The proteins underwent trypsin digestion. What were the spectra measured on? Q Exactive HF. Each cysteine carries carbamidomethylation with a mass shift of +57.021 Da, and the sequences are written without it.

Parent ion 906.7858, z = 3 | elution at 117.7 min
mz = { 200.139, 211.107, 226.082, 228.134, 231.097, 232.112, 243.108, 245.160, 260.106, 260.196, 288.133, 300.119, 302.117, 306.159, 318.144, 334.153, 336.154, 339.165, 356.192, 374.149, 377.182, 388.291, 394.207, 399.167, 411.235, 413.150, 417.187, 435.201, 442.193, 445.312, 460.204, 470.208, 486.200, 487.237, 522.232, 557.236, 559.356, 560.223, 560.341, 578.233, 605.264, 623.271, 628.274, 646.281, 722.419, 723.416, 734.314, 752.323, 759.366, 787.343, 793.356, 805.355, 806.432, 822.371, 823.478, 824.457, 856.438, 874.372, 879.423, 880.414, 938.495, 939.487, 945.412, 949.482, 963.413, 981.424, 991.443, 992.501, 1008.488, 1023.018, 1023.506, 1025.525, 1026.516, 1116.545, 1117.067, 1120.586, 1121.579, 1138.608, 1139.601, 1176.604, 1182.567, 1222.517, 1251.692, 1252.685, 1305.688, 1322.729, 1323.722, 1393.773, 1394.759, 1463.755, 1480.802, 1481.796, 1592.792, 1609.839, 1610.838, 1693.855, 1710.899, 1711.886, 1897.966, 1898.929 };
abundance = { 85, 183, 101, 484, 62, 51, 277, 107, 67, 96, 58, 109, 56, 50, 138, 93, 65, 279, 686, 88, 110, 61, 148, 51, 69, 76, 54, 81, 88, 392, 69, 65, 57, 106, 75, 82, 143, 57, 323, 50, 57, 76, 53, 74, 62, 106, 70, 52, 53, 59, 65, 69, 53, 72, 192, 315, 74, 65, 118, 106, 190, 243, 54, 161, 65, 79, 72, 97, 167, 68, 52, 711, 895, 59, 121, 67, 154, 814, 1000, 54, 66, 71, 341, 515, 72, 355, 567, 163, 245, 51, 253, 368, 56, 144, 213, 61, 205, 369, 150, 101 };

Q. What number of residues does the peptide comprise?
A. The peptide has 24 residues.

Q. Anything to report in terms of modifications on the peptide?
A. No modifications to list.

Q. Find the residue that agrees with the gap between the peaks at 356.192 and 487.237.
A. Delta = 131.045; match: methionine (M) (residue mass 131.040).

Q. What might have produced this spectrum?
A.
- LNQMSTFWTESAAILSDTYNGKIK	0.99

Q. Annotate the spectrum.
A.
| m/z | ion |
|---|---|
| 260.196 | y2 |
| 388.291 | y3 |
| 445.312 | y4 |
| 559.356 | y5 |
| 722.419 | y6 |
| 938.495 | y8 |
| 1025.525 | y9 |
| 1138.608 | y10 |
| 1251.692 | y11 |
| 1322.729 | y12 |
| 1393.773 | y13 |
| 1480.802 | y14 |
| 1609.839 | y15 |
| 1710.899 | y16 |
| 228.134 | b2 |
| 356.192 | b3 |
| 487.237 | b4 |
| 806.432 | y7-NH3 |
| 1121.579 | y10-NH3 |
| 211.107 | b2-NH3 |
| 339.165 | b3-NH3 |
| 470.208 | b4-NH3 |
| 557.236 | b5-NH3 |
| 805.355 | b7-NH3 |
| 200.139 | a2 |
| 231.097 | int(TE) |
| 232.112 | int(QM-CO) |
| 243.108 | int(NQ) |
| 260.106 | int(QM) |
| 288.133 | int(WT) |
| 306.159 | int(FW-CO) |
| 318.144 | int(STF-H2O) |
| 334.153 | int(FW) |
| 336.154 | int(STF) |
| 374.149 | int(NQM) |
| 435.201 | int(TFW) |
| 522.232 | int(STFW) |
| 1252.685 | y11 M+1 |
| 1323.722 | y12 M+1 |
| 1481.796 | y14 M+1 |
| 1610.838 | y15 M+1 |

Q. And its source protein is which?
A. Maltose/maltodextrin ABC transporter, sugar-binding protein MalX (malX, Q8DT28), residues 373 to 396.